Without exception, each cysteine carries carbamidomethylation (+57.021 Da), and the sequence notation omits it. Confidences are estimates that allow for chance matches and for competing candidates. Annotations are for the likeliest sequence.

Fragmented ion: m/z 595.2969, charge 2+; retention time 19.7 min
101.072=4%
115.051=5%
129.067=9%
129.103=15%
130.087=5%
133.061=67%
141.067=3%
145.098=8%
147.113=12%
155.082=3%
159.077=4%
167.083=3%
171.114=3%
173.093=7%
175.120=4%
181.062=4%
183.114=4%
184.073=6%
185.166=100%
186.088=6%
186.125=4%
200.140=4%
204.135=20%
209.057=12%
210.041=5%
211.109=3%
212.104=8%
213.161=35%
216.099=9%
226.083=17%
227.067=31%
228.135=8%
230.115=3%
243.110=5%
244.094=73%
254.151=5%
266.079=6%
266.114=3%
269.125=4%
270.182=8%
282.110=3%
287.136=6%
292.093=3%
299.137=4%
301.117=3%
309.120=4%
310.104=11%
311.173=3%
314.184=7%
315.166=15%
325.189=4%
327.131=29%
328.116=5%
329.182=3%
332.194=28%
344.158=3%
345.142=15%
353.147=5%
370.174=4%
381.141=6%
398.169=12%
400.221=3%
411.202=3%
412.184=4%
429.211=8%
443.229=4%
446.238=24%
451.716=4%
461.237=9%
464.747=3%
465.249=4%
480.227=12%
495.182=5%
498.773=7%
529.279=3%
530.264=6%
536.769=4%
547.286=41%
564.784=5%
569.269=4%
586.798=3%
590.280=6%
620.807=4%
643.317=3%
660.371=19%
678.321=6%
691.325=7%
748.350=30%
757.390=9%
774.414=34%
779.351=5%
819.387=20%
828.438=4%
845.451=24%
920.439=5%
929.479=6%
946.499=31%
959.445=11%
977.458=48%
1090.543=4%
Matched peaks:
mz,ion
101.07,imm Q
129.10,y1-H2O
130.09,y1-NH3
145.10,int(TA-CO)
147.11,y1
155.08,int(TA-H2O)
173.09,int(TA)
186.09,int(AN)
186.13,y2-H2O
200.14,int(NL-CO)
204.14,y2
212.10,int(QT-H2O)
216.10,a2
226.08,b2-H2O
227.07,b2-NH3
228.14,int(NL)
230.12,int(QT)
243.11,int(NQ)
244.09,b2
269.13,int(TAN-H2O)
287.14,int(TAN)
311.17,int(NLT-H2O)
314.18,y3-H2O
315.17,y3-NH3
327.13,b3-H2O
328.12,b3-NH3
329.18,int(NLT)
332.19,y3
344.16,int(TNQ)
345.14,b3
398.17,b4-H2O
400.22,int(TANL)
429.21,y4-NH3
443.23,int(NLTN)
446.24,y4
464.75,y9-H2O 2+
465.25,y9-H2O 2+ iso1
529.28,y5-H2O
530.26,y5-NH3
547.29,y5
660.37,y6
757.39,y7-NH3
774.41,y7
845.45,y8
929.48,y9-NH3
946.50,y9
First choice: DQTANLTNQGK
ID confidence: 70%
Next best: N(deam)QTANLTNQGK - 15%
Neutral mass: 1188.579 Da

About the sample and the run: Sampled organism(s): Homo sapiens. Sample conditions: method: Q Exactive, LC-MS/MS. The peptides result from digestion with trypsin. MS/MS fragmentation: HCD.